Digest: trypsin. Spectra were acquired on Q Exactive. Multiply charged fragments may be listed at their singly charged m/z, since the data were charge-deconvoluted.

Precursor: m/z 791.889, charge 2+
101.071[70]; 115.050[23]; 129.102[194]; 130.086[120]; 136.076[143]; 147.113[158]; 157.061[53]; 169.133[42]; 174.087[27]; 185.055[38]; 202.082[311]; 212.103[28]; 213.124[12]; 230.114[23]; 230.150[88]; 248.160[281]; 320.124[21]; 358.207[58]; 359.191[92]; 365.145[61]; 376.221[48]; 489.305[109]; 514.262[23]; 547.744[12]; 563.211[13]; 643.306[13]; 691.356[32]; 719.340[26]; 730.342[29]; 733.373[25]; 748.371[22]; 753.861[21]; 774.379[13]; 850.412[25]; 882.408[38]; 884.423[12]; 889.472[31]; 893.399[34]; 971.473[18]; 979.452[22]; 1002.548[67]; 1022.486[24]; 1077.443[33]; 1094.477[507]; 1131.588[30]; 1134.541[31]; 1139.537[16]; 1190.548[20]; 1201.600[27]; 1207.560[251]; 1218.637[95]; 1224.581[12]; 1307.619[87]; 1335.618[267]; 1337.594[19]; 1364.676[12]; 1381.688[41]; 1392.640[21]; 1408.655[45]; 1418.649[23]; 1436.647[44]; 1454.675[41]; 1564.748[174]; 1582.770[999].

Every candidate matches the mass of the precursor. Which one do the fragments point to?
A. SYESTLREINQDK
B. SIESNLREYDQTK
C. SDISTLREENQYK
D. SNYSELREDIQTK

Answer: D (SNYSELREDIQTK).

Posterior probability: 99%
Ion assignments:
1582.770,precursor
1094.477,b9
202.082,b2
248.160,y2
1335.618,b11
1207.560,b10
129.102,y1-H2O
147.113,y1
136.076,imm(Y)
130.086,y1-NH3
489.305,y4
1218.637,y10
359.191,y3-NH3
230.150,y2-H2O
1307.619,a11
101.071,imm(Q)
1002.548,y8
365.145,b3
358.207,y3-H2O
376.221,y3
1436.647,b12
1381.688,y11
185.055,b2-NH3
1077.443,b9-NH3
691.356,y11 2+
889.472,y7
1131.588,y9
212.103,int QT-H2O
174.087,a2
1201.600,y10-NH3
733.373,y6
850.412,b7
514.262,int LRED
1418.649,b12-H2O
230.114,int QT
979.452,b8
748.371,y12 2+
1190.548,b10-NH3
563.211,b5-H2O
1364.676,y11-NH3
547.744,b9 2+